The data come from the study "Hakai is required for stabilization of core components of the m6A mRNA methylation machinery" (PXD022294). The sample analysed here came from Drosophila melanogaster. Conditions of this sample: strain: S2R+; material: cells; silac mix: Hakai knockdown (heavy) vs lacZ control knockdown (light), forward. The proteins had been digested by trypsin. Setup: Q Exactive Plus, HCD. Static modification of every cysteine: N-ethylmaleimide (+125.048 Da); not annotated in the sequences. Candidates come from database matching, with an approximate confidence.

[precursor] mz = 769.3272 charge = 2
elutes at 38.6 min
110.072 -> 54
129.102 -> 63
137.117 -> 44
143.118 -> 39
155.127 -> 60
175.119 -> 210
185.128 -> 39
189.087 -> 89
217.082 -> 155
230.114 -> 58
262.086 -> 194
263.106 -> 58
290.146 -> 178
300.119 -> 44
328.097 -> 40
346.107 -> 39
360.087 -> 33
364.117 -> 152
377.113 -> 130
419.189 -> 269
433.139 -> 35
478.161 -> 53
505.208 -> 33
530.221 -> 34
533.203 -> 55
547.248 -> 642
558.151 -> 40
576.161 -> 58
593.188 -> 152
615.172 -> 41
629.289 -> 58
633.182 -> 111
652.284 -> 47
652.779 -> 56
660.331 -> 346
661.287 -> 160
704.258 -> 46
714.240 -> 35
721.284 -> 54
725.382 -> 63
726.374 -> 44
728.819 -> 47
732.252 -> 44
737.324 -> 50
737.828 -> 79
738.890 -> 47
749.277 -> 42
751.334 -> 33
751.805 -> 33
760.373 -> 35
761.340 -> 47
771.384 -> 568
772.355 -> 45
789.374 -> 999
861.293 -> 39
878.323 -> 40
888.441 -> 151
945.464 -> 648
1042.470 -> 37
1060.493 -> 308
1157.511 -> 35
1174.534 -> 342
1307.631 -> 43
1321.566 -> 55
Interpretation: SEM[Oxidation]NDGVEIQEDR - high, 99%
Modifications: oxidation on M3 | Formula: C59H96N18O28S | Precursor error: +2.4 ppm | Explained intensity: 78% | Backbone bonds with an ion: 11 of 12 | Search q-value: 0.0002 | From protein: RE13646p (PNKP, Q8MZ20) | Location: 270-282 | Taxon: Drosophila melanogaster | Precursor neutral mass: 1536.640 Da
Matched peaks: 175.119 is y1 | 189.087 is a2 | 217.082 is b2 | 262.086 is int M[Oxidation]N | 290.146 is y2 | 300.119 is b3-CH4SO | 346.107 is b3-H2O | 364.117 is b3 | 377.113 is int M[Oxidation]ND | 419.189 is y3 | 478.161 is b4 | 530.221 is y4-NH3 | 547.248 is y4 | 576.161 is b5-NH3 | 593.188 is b5 | 629.289 is y11-CH4SO²⁺ | 633.182 is b6-NH3 | 652.284 is y11-H2O²⁺ | 652.779 is y11-NH3²⁺ | 660.331 is y5 | 661.287 is y11²⁺ | 721.284 is a7 | 732.252 is b7-NH3 | 737.324 is prec-CH4SO²⁺ | 737.828 is prec-CH4SO²⁺+i | 749.277 is b7 | 772.355 is y6-NH3 | 789.374 is y6 | 861.293 is b8-NH3 | 878.323 is b8 | 888.441 is y7 | 945.464 is y8 | 1060.493 is y9 | 1157.511 is y10-NH3 | 1174.534 is y10 | 1321.566 is y11